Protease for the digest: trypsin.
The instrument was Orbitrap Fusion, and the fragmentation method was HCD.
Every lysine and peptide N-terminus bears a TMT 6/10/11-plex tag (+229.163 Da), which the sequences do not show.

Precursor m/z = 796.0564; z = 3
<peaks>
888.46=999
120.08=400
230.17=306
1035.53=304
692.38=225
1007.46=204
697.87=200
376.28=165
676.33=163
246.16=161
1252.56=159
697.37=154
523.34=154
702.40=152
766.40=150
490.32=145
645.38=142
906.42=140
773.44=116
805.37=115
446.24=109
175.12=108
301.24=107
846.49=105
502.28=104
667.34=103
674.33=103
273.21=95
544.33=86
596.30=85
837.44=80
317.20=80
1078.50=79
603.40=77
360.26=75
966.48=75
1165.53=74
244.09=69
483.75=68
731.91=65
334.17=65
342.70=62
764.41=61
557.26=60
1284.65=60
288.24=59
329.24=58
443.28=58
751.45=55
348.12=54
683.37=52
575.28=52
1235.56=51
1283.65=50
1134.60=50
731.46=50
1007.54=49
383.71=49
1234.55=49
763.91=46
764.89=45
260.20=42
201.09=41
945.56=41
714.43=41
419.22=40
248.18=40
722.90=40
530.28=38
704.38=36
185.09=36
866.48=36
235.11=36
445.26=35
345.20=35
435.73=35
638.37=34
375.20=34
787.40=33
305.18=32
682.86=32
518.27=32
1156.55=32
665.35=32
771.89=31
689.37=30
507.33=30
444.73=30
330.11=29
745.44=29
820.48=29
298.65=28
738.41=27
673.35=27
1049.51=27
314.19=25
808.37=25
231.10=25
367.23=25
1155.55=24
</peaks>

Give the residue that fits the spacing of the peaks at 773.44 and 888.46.
A gap of 115.02 fits aspartate (D), residue mass 115.03.

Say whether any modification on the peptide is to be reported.
No reportable modification.

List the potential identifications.
VNTTGADFVSSATTETEAEAR [near certain]

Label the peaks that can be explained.
120.08 is F immonium | 175.12 is y1 | 201.09 is internal EA | 230.17 is intact tag | 231.10 is internal TE | 244.09 is internal GAD | 246.16 is y2 | 301.24 is a1 | 329.24 is b1 | 375.20 is y3 | 443.28 is b2 | 446.24 is y4 | 544.33 is b3 | 557.26 is y5-H2O | 575.28 is y5 | 645.38 is b4 | 676.33 is y6 | 702.40 is b5 | 745.44 is a6 | 773.44 is b6 | 805.37 is y7 | 888.46 is b7 | 906.42 is y8 | 1007.46 is y9 | 1007.54 is a8 | 1035.53 is b8 | 1078.50 is y10 | 1134.60 is b9 | 1165.53 is y11 | 1234.55 is y12-H2O | 1235.56 is y12-H2O 13C | 1252.56 is y12

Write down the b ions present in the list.
b1, b2, b3, b4, b5, b6, b7, b8 and b9.